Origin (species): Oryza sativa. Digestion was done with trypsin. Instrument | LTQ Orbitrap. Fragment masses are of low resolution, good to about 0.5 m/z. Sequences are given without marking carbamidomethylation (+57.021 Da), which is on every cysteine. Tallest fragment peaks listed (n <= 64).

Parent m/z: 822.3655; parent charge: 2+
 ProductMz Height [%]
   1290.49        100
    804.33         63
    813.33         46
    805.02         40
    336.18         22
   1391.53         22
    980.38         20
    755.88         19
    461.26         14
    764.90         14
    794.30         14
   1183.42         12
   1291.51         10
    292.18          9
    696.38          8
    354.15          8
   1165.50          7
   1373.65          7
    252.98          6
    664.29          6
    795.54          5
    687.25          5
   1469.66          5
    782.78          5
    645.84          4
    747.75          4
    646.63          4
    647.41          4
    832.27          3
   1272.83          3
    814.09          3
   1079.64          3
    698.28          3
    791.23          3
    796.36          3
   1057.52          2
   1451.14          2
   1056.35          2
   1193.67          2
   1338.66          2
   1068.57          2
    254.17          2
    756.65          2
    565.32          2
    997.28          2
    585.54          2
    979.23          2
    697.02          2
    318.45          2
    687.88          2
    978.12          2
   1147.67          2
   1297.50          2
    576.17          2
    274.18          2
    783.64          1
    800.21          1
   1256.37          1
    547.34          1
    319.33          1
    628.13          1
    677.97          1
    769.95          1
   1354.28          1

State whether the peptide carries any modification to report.
No, nothing to report.

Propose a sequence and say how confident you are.
DHTPNVWFADNGDR
Match confidence: 0.99

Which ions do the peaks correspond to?
1290.49 y11 | 813.33 parent-H2O²⁺ | 336.18 b3-H2O | 1391.53 y12 | 980.38 y8 | 755.88 y13-H2O²⁺ | 461.26 y4 | 764.90 y13²⁺ | 794.30 y7 | 1183.42 b10 | 1291.51 y11+i | 696.38 y12²⁺ | 354.15 b3 | 1165.50 b10-H2O | 1373.65 y12-H2O | 252.98 b2 | 664.29 b6 | 687.25 y12-H2O²⁺ | 1469.66 b13 | 645.84 y11²⁺ | 832.27 b7-H2O | 1079.64 y9 | 1193.67 y10 | 1068.57 b9 | 1297.50 b11 | 576.17 y5